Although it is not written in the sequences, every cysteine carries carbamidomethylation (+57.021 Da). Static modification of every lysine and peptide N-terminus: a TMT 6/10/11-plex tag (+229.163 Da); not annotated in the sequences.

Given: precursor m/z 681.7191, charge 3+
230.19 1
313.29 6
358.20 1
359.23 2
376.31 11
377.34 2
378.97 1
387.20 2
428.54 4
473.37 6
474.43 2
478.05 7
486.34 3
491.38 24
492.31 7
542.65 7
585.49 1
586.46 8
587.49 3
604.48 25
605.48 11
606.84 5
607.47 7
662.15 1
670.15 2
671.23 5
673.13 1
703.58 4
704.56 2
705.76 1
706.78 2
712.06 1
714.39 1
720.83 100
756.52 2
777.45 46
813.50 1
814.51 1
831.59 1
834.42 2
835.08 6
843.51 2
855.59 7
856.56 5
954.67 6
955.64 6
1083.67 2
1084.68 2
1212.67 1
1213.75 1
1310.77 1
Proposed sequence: EPTQAVVEEQVLDK
Probability correct: 99%
Other contenders: n/a
Precursor error: +2.6 ppm | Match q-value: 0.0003 | Protein: Band 4.1-like protein 2 (EPB41L2, O43491)
Peak identities: 720.83 (b11(2+)), 604.48 (y3), 491.38 (y2), 376.31 (y1), 605.48 (y3 iso1), 542.65 (b8(2+)), 492.31 (y2 iso1), 855.59 (b6), 478.05 (b7(2+)), 954.67 (b7), 473.37 (y2-H2O), 606.84 (b9(2+)), 703.58 (y4), 704.56 (y4 iso1), 359.23 (b1), 377.34 (y1 iso1), 1083.67 (b8), 756.52 (b5), 831.59 (y5), 1212.67 (b9)

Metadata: The biological material was derived from Homo sapiens. Sample conditions: run type: fraction series; strain: Jurkat; material: cells; health: T-cell acute lymphoblastic leukemia cell line; time: 4 hours; tmt channels: vehicle (DMSO) x3, ALV1 1 µM, ALV2 1 µM; fraction: 18. Digest: trypsin. The instrument was Orbitrap Fusion Lumos, and the fragmentation method was CID. Fragment m/z values are accurate only to about 0.5.